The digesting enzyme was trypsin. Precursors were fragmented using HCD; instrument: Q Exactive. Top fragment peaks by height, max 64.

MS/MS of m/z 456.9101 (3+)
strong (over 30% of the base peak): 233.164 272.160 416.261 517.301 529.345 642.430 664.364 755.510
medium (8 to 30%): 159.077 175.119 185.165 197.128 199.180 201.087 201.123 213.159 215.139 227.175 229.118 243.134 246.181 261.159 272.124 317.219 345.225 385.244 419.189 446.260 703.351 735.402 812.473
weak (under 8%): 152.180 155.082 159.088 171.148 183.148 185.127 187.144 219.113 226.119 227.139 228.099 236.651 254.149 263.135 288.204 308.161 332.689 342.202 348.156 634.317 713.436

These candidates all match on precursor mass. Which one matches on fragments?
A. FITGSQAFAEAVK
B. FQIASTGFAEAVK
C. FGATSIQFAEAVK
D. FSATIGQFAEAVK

The answer is A. Ion types: b and y; matched: 9 for A, 6 for B, 6 for C and 6 for D.

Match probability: 99%
Annotation: 664.364 = y6 | 233.164 = a2 | 517.301 = y5 | 735.402 = y7 | 272.124 = internal AEA | 446.260 = y4 | 261.159 = b2 | 419.189 = internal AFAE | 317.219 = y3 | 246.181 = y2 | 348.156 = internal FAE | 634.317 = b6 | 332.689 = y6^2
Likely also present: SALLLAGLR, charge 2, m/z 457.30; its peaks: 159.077 = b2 | 175.119 = y1 | 272.160 = b3 | 288.204 = y2 | 345.225 = y3 | 385.244 = b4 | 416.261 = y4 | 529.345 = y5 | 642.430 = y6 | 755.510 = y7